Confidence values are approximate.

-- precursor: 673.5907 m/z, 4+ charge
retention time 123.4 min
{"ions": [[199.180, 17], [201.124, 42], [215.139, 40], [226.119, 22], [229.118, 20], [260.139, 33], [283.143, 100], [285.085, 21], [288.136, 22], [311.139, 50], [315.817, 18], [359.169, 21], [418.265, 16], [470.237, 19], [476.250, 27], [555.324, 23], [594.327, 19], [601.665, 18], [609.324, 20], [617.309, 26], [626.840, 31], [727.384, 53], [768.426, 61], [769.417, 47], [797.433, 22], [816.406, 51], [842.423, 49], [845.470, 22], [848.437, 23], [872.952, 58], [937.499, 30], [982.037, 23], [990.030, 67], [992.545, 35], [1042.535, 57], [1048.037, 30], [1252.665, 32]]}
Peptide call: YFTWDPTRFPQPLNMLEHLASK (0.90)
Monoisotopic mass: 2690.3315 Da; Explained intensity: 44%; Cleavages seen: 7 of 21; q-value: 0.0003; Protein's organism: Mus musculus; Residues whose order the peaks leave open: Y1-F2, T3-D5, P6-T7, R8-Q11, P12-L13, N14-E17, L19-K22
Marked peaks:
283.143  a2
990.030  y17++
1042.535  y9
727.384  internal PTRFPQ
816.406  b13-H2O++
311.139  b2
201.124  y4-NH3++
1252.665  y11
626.840  y11++
555.324  y5
470.237  internal DPTR
594.327  y15+++
418.265  y4

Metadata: Sample source (organism): Mus musculus. The protein sample was treated with trypsin for digestion. Instrument: Orbitrap Exploris 480, HCD.